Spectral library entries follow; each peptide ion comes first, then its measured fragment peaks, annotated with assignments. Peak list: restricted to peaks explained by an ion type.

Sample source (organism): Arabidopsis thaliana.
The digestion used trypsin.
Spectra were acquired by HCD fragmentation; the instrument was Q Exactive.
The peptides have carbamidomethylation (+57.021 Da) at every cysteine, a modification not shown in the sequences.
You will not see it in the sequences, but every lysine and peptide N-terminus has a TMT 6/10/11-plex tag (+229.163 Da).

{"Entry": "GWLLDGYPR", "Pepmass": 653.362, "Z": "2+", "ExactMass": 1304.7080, "ms2": [[136.0753, 16, "Imm-Y"], [158.0918, 5, "y1-NH3"], [159.0909, 3, "Imm-W"], [175.1187, 11, "y1"], [229.1192, 2, "int. LD"], [230.1700, 24, "tag ion"], [255.1448, 42, "y2-NH3"], [259.1963, 3, "a1"], [272.1711, 11, "y2"], [287.1914, 12, "b1"], [295.1393, 3, "y5-H2O 2+"], [336.1158, 2, "int. DGY"], [418.2111, 2, "y3-NH3"], [435.2350, 2, "y3"], [445.2748, 8, "a2"], [473.2688, 18, "b2"], [492.2557, 100, "y4"], [558.3588, 4, "a3"], [586.3533, 23, "b3"], [590.2512, 2, "y5-NH3"], [607.2844, 5, "y5"], [699.4388, 11, "b4"], [720.3658, 5, "y6"], [814.4648, 59, "b5"], [833.4554, 9, "y7"], [871.4869, 31, "b6"], [1006.5565, 18, "a7"], [1019.5336, 6, "y8"], [1034.5519, 17, "b7"]]}
Match confidence: 99%

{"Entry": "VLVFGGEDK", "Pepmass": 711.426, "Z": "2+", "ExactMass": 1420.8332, "ms2": [[120.0797, 9, "Imm-F"], [230.1697, 100, "tag ion"], [301.2423, 16, "a1"], [329.2374, 31, "b1"], [376.2741, 60, "y1"], [442.3220, 34, "b2"], [541.3934, 27, "b3"], [660.3389, 10, "y4-NH3"], [677.3619, 14, "y4"], [688.4586, 10, "b4"], [734.3845, 31, "y5"], [881.4582, 31, "y6"], [931.5394, 7, "b7"], [980.5297, 21, "y7"], [1046.5747, 23, "b8"], [1093.6173, 22, "y8"]]}
Match confidence: 99%